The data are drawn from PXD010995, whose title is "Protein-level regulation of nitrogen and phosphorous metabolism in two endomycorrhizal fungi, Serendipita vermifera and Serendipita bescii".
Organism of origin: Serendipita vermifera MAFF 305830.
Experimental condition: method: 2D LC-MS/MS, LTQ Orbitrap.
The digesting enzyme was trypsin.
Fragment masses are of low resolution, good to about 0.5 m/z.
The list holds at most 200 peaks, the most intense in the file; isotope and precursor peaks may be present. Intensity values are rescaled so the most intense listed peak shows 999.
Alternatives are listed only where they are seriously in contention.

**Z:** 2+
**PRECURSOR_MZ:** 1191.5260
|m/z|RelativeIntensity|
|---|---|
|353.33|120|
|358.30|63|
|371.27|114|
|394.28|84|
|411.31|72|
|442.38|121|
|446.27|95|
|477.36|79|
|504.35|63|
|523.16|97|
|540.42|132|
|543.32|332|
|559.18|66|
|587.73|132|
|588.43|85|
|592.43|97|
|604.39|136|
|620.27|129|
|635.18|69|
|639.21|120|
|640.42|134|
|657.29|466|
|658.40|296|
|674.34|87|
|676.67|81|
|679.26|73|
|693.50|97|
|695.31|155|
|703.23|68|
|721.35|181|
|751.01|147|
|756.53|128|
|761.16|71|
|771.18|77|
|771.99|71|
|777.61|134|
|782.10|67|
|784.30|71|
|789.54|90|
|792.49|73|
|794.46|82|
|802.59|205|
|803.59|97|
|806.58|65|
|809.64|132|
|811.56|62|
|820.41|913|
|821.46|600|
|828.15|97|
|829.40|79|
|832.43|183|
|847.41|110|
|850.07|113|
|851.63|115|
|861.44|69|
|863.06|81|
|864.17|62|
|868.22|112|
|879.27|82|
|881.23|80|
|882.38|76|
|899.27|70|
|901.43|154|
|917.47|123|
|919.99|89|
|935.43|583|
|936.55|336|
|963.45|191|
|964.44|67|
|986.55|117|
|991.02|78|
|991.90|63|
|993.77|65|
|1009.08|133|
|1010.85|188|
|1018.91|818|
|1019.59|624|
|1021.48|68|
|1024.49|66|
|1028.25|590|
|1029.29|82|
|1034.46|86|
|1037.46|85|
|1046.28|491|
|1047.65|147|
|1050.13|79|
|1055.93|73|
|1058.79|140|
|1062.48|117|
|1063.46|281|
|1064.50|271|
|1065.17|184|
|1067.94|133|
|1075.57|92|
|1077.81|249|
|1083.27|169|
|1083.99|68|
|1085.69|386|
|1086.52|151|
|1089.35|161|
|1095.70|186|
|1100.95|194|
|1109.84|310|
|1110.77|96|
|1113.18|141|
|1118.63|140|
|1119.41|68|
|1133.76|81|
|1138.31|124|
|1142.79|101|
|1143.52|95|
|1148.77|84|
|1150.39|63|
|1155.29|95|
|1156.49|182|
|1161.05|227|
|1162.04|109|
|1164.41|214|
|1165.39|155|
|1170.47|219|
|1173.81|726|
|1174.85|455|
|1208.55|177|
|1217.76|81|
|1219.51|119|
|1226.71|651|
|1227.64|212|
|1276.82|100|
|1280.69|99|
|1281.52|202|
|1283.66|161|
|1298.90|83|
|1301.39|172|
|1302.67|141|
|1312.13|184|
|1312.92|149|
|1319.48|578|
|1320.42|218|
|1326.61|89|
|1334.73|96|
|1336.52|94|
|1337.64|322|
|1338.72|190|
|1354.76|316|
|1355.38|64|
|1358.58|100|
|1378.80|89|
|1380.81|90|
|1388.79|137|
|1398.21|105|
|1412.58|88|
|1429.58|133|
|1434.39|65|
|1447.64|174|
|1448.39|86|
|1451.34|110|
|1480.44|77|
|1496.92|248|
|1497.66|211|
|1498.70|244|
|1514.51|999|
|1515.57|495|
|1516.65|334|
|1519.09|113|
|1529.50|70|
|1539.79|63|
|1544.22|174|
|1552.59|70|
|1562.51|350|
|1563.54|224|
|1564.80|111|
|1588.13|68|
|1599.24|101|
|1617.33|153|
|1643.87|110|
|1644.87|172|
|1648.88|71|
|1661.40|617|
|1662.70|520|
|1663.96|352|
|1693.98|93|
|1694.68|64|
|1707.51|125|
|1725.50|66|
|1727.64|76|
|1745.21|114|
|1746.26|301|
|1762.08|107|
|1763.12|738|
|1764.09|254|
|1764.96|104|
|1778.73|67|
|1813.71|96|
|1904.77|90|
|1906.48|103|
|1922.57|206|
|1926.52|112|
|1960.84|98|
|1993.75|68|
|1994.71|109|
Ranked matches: {"IVDEYTFC[+57.0215]QYQDYNTAHSK": 0.99}
Calculated mass: 2381.0270 Da; Error: +4.4 ppm; Share of listed intensity explained: 31%; Cleavages seen: 13 of 18; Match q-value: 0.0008; From protein: Glycoside hydrolase family 5 protein (M408DRAFT_327240, A0A0C2XSA6); Position in protein: 79-97; Organism: Serendipita vermifera; Observed mass: 2381.037 Da; Order taken from the database: I1-V2, D3-Y5, H17-K19
Peak assignments:
371.27 → y3+
442.38 → y4+
543.32 → y5+
620.27 → b5+
657.29 → y6+
703.23 → b6-H2O+
721.35 → b6+
820.41 → y7+
821.46 → y7+ 13C
868.22 → b7+
935.43 → y8+
936.55 → y8+ 13C
1028.25 → b8+ or y16++
1063.46 → y9+
1085.69 → y17++
1156.49 → b9+
1226.71 → y10+
1227.64 → y10+ 13C
1319.48 → b10+
1320.42 → b10+ 13C
1354.76 → y11+
1429.58 → b11-H2O+
1447.64 → b11+
1514.51 → y12+
1515.57 → y12+ 13C
1562.51 → b12+
1563.54 → b12+ 13C
1661.40 → y13+
1725.50 → b13+
1993.75 → b16-H2O+
1994.71 → b16-NH3+